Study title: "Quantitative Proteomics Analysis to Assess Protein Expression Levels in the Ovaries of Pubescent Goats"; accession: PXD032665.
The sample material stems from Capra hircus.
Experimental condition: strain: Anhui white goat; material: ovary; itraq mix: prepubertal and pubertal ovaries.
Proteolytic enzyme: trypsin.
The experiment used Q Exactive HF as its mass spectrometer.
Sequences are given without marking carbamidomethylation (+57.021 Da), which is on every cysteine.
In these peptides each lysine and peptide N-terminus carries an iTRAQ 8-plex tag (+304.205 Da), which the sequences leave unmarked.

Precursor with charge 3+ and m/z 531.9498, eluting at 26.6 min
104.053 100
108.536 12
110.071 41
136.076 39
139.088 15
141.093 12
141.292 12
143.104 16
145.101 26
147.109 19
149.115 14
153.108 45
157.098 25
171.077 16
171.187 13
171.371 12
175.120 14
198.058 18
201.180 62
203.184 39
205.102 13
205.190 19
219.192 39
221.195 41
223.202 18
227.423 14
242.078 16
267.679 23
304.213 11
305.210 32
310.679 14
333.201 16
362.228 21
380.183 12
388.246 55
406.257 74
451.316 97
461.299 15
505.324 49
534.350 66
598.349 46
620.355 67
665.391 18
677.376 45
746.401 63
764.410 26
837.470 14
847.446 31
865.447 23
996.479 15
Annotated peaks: 451.316 y1 | 598.349 y2 | 406.257 b1 | 505.324 b2 | 620.355 b3 | 677.376 b4 | 764.410 b5 | 865.447 b6 | 996.479 b7 | 534.350 y2-CH4SO | 665.391 y3-CH4SO | 746.401 b5-H2O | 847.446 b6-H2O | 104.053 immonium M | 305.210 whole tag
Proposed sequence: TVDGSTMM[Oxidation]K, high, 99%
Calculated monoisotopic mass: 1592.8363 Da
Error: -5.5 ppm
Bonds covered: 8 of 8
Source protein: Paralemmin-1 (PALM, A0A8C2S6K1)
Position in protein: 279-287
Measured neutral mass: 1592.828 Da
Order not fixed by the main ion series: none